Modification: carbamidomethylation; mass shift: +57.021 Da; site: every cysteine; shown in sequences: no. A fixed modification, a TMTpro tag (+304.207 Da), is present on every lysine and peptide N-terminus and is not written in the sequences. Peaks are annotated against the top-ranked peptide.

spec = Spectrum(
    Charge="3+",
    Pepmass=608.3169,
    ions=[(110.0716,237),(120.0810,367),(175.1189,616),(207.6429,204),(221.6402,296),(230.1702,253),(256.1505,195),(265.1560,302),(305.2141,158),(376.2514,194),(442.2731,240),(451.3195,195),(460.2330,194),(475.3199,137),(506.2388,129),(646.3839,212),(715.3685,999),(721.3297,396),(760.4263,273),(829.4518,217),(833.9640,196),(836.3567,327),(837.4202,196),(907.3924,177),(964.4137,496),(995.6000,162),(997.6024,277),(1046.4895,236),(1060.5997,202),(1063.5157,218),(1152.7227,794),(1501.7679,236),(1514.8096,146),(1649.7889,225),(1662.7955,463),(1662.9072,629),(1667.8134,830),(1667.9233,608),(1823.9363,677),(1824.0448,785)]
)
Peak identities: 120.0810 (immonium F), 175.1189 (y1), 305.2141 (intact tag), 376.2514 (b1), 475.3199 (b2), 646.3839 (b4), 760.4263 (b5), 837.4202 (y6), 1046.4895 (y8-NH3), 1063.5157 (y8)
Proposed sequence: AVGNNPEFEETRR
Certainty: confident
Other contenders: nothing close
Molecular formula: C71[13C]7H124N22[15N]2O26 | Calculated monoisotopic mass: 1821.9294 Da | Mass error: -0.3 ppm | Cleavages seen: 6 of 12 | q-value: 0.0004 | Protein match: LIM domain-containing protein 1 (LIMD1, A0A9F2NB49) | Location: 34-46

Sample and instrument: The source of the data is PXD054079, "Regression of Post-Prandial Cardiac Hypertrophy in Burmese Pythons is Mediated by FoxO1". The sample material stems from Python bivittatus. Proteins were subjected to digestion with trypsin. Instrument used: Q Exactive HF-X. The software merged each recognised isotope cluster into one peak at charge 1.